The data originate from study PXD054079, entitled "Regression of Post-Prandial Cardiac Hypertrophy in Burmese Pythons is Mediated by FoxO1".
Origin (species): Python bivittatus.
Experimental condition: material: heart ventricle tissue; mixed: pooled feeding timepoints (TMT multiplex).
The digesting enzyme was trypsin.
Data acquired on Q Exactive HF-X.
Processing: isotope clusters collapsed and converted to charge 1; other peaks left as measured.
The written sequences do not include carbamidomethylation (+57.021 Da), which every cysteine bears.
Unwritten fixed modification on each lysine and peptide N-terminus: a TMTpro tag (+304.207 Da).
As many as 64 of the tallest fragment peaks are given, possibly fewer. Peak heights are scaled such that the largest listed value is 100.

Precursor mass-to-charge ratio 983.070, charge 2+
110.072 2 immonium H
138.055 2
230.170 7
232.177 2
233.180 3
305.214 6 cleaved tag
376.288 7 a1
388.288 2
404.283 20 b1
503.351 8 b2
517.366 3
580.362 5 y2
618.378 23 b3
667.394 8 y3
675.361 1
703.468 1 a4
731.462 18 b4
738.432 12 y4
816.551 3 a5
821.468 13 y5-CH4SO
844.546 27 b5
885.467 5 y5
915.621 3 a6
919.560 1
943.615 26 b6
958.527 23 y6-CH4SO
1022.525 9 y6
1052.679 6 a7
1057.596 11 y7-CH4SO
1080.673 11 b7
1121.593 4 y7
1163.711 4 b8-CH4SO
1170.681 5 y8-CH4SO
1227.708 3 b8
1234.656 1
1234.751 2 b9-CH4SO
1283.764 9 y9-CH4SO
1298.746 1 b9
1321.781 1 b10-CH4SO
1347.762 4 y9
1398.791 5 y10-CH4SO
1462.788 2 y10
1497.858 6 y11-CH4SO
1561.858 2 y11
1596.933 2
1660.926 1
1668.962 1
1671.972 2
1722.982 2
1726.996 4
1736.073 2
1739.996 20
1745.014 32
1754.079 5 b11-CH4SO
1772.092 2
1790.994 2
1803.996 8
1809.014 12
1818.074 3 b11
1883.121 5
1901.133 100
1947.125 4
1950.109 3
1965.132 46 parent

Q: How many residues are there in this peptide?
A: 12 residues in total.

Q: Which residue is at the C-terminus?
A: Glutamate (E).

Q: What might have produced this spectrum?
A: VVDLLVHM[+15.9949]ASKE
Confidence: 99%

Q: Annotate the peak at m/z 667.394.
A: m/z: 667.394 | Ion: y3 | Description: the last 3 residues (SKE), charge 1+

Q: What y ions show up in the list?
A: y2, y3, y4, y5, y6, y7, y9, y10 and y11.

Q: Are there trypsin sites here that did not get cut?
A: 1, located after K11.